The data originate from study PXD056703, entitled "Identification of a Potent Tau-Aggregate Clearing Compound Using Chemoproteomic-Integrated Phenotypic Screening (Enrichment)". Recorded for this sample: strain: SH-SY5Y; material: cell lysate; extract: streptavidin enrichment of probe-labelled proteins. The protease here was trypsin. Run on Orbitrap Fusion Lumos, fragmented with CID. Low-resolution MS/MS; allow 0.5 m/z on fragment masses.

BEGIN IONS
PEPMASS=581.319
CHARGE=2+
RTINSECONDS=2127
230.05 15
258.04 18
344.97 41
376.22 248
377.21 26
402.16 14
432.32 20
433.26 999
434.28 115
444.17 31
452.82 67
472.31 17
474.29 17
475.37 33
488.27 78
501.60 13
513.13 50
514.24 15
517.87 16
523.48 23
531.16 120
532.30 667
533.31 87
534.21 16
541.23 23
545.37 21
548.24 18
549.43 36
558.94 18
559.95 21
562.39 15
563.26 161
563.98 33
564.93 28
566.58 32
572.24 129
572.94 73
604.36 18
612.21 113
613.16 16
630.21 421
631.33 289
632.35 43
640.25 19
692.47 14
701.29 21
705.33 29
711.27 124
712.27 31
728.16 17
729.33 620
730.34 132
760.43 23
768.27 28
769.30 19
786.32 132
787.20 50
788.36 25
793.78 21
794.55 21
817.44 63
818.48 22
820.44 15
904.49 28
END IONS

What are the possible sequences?
DAASGEVVGK[TMT6plex] [0.99]

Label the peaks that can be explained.
| m/z | ion |
|---|---|
| 376.22 | y1 |
| 433.26 | y2 |
| 532.30 | y3 |
| 760.43 | y5 |
| 817.44 | y6 |
| 904.49 | y7 |
| 452.82 | y7^2 |
| 488.27 | y8^2 |
| 344.97 | b4 |
| 402.16 | b5 |
| 531.16 | b6 |
| 630.21 | b7 |
| 729.33 | b8 |
| 786.32 | b9 |
| 513.13 | b6-H2O |
| 612.21 | b7-H2O |
| 711.27 | b8-H2O |
| 768.27 | b9-H2O |
| 701.29 | a8 |
| 572.24 | precursor-H2O^2 |
| 377.21 | y1 isotope |
| 434.28 | y2 isotope |
| 533.31 | y3 isotope |
| 613.16 | b7-H2O isotope |
| 712.27 | b8-H2O isotope |
| 730.34 | b8 isotope |
| 787.20 | b9 isotope |
| 818.48 | y6 isotope |

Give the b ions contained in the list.
b4, b5, b6, b7, b8 and b9.

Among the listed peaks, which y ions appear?
y1, y2, y3, y5, y6, y7 and y8.

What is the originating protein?
Thimet oligopeptidase (THOP1, P52888), residues 401 to 410.

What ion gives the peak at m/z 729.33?
At m/z 729.33: b8, corresponding to the first 8 residues (DAASGEVV), charge 1+.